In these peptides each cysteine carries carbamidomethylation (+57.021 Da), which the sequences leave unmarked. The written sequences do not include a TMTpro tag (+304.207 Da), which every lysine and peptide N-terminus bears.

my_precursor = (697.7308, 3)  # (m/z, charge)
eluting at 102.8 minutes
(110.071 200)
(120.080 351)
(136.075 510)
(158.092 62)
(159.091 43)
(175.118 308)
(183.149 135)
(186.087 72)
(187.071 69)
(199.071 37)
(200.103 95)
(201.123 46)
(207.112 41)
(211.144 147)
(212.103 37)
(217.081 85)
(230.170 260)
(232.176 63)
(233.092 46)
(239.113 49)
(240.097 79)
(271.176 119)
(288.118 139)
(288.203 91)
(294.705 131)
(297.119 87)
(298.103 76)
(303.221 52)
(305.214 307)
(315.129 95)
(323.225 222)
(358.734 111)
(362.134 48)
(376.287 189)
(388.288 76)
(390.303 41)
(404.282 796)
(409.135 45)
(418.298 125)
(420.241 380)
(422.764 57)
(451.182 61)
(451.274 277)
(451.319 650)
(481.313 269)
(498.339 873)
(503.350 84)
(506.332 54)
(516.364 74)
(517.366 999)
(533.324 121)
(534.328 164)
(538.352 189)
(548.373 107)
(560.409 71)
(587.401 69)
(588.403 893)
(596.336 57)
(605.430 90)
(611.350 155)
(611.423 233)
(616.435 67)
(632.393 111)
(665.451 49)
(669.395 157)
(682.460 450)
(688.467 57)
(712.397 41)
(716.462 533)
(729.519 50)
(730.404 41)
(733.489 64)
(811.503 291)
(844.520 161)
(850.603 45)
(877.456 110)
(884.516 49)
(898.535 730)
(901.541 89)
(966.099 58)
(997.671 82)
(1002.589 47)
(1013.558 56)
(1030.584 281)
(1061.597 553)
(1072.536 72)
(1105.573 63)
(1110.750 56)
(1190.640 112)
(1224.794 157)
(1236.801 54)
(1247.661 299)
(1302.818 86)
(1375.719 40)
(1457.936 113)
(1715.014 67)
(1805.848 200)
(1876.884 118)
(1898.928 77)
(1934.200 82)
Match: VLAQQGEYSEAIPILR, 0.99
Elemental formula: C88[13C]7H156N22[15N]2O28
Theoretical neutral mass: 2090.1696 Da
Mass error: +0.4 ppm
Share of listed intensity explained: 61%
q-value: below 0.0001
Protein match: Peptidyl-prolyl cis-trans isomerase FKBP8 (Fkbp8, O35465)
Position in protein: 305-320
Taxon: Mus musculus
Order not shown by the fragments: P13-I14
Ion assignments:
- imm. Y, 136.075
- y1-NH3, 158.092
- y1, 175.118
- internal IP-CO, 183.149
- internal QG, 186.087
- internal GE, 187.071
- internal SE-H2O, 199.071
- internal AQ, 200.103
- internal IP, 211.144
- internal SE, 217.081
- y2-NH3, 271.176
- internal SEA, 288.118
- y2, 288.203
- internal QGE-H2O, 297.119
- tag ion, 305.214
- internal QGE, 315.129
- a1, 376.287
- b1, 404.282
- internal YSEA, 451.182
- y4-NH3, 481.313
- y4, 498.339
- b2, 517.366
- a3, 560.409
- b3, 588.403
- y5, 611.423
- y6, 682.460
- a4, 688.467
- b4, 716.462
- y7, 811.503
- b5, 844.520
- b6-NH3, 884.516
- y8, 898.535
- b6, 901.541
- a7, 1002.589
- b7-NH3, 1013.558
- b7, 1030.584
- y9, 1061.597
- y10, 1190.640
- y11, 1247.661
- y12, 1375.719

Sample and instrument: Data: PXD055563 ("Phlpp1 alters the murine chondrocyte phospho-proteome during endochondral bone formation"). Organism of origin: Mus musculus. Recorded for this sample: material: chondrocytes; extract: total protein (unenriched); fraction: 06. The protease here was trypsin. Instrument for these spectra: Orbitrap Fusion Lumos.